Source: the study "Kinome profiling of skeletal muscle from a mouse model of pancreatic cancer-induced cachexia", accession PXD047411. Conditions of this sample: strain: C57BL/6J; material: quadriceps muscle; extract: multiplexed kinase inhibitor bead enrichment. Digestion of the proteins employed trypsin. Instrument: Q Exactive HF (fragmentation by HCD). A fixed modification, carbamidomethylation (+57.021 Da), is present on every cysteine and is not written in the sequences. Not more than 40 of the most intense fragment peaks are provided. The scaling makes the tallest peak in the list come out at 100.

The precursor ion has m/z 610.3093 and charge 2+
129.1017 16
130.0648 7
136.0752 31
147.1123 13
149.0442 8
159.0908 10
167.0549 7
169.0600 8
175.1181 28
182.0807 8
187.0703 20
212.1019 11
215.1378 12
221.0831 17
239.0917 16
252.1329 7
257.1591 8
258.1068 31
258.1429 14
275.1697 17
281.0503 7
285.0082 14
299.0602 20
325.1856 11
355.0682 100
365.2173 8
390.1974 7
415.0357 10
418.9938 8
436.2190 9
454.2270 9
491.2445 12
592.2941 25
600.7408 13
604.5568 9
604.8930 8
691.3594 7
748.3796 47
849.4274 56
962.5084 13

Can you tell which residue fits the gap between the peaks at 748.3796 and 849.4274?
A difference of 101.0478 is observed; it matches threonine (T), residue mass 101.0477.

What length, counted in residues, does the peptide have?
It has 12 residues.

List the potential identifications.
EGALTGVTTDQK, 99%

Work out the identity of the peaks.
- 129.1017: y1-H2O
- 147.1123: y1
- 169.0600: b2-H2O
- 187.0703: b2
- 215.1378: int(LT)
- 257.1591: y2-H2O
- 258.1068: b3
- 258.1429: y2-NH3
- 275.1697: y2
- 390.1974: y3
- 454.2270: b5-H2O
- 491.2445: y4
- 592.2941: y5
- 691.3594: y6
- 748.3796: y7
- 849.4274: y8
- 962.5084: y9

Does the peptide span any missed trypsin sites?
Missed cleavages: none.

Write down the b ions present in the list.
b2 and b3.

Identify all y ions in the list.
y1, y2, y3, y4, y5, y6, y7, y8 and y9.

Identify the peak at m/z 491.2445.
Peak at m/z 491.2445, assigned y4: the last 4 residues (TDQK), charge 1+.